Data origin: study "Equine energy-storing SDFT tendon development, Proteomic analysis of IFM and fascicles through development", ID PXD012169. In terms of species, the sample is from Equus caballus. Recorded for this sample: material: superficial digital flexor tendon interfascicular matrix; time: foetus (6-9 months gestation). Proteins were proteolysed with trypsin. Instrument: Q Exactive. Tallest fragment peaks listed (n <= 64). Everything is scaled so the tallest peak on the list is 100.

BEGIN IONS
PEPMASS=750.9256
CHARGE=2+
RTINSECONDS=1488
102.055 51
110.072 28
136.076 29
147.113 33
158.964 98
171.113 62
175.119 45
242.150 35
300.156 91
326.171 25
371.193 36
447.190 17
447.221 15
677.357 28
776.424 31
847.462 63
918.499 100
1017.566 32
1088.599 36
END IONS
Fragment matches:
ion	m/z
y1	175.119
y6	677.357
y7	776.424
y8	847.462
y9	918.499
y10	1017.566
y11	1088.599
b2	171.113
b3	300.156
int(AVA)	242.150
int(GELA)	371.193
imm. E	102.055
Proposed sequence: LGELAVAAVTSNTVR, very strong
Modified residues: none
Calculated mass: 1499.8308 Da
Error: +3.9 ppm
Intensity explained: 71%
Backbone bonds with an ion: 9 of 14
Protein: Tenascin XB (TNXB, A0A9L0RCA7)
Neutral mass: 1499.837 Da